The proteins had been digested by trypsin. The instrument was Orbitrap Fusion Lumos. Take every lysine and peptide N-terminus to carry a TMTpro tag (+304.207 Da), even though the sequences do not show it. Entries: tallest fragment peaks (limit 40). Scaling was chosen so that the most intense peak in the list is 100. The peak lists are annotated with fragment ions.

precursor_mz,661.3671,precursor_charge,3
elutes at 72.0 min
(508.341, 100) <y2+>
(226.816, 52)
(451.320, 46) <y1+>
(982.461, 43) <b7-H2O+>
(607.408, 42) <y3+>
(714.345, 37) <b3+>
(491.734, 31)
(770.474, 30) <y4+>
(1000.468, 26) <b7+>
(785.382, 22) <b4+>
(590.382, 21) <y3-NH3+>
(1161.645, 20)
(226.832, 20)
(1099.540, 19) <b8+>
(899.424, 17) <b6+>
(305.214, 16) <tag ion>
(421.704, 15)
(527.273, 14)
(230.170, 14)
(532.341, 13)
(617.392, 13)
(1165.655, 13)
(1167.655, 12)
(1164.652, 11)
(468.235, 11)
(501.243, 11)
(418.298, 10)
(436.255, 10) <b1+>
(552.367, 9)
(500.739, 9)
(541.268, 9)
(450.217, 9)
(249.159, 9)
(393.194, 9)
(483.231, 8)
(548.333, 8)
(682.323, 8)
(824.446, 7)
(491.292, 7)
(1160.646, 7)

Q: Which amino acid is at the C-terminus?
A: Lysine, written K.

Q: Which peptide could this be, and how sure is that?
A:
1) MYDAGGTVIYVGK - near certain, 99%

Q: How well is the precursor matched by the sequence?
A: Expected m/z 661.3686; deviation -2.3 ppm.

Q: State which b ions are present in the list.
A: b1, b3, b4, b6, b7 and b8.